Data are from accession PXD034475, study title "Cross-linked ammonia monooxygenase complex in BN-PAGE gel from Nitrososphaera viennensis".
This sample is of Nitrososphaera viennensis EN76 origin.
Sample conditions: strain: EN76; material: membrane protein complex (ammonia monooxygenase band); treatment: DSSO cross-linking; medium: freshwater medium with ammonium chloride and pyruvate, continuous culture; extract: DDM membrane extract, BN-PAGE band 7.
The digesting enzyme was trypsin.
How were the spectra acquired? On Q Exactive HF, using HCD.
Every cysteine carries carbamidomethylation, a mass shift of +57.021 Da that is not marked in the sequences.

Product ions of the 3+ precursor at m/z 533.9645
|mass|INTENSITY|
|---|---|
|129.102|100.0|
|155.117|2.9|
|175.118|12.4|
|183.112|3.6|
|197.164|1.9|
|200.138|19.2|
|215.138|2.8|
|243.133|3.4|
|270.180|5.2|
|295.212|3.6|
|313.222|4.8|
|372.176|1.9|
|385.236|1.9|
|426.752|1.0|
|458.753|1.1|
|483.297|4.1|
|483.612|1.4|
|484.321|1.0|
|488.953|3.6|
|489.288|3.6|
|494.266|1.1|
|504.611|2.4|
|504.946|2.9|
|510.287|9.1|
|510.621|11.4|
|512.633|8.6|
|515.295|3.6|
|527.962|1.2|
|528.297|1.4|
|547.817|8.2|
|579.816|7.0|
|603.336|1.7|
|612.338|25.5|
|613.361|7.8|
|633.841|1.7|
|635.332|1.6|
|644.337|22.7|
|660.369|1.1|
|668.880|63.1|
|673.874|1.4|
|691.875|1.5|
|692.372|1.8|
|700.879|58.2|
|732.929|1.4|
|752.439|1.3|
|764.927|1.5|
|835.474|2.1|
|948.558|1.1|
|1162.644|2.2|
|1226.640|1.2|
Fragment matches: 175.118 = y1 +R; 613.361 = y5; 385.236 = y6^2+ +R; 458.753 = y7^2+ +M(ox); 515.295 = y8^2+ +L; 579.816 = y9^2+ +E; 644.337 = y10^2+ +E; 700.879 = y11^2+ +L; 764.927 = y12^2+ +K; 510.287 = y12^3+; 200.138 = b2 +AK; 313.222 = b3 +L; 494.266 = b8^2+; 752.439 = y6-17; 426.752 = y7-64^2+; 483.297 = y8-64^2+; 547.817 = y9-64^2+; 612.338 = y10-64^2+; 635.332 = y10-18^2+; 668.880 = y11-64^2+; 691.875 = y11-18^2+; 692.372 = y11-17^2+; 732.929 = y12-64^2+; 183.112 = b2-17; 295.212 = b3-18; 512.633 = p-64^3+; 527.962 = p-18^3+; 372.176 = internal LEE; 510.621 = y12^3+ iso1; 528.297 = p-18^3+ iso1
Proposed sequence: AKLEELM(ox)RPIVER
Est. probability: 0.99
Chemical formula: C69H122N20O21S | Calculated monoisotopic mass: 1598.8814 Da | Mass error: -6.1 ppm | Matched intensity: 67% | Protein: Chaperone protein DnaK (dnaK, A0A060HMF2) | Taxon: Nitrososphaera viennensis | Observed mass: 1598.872 Da | Residues the ladder does not order: P9-E12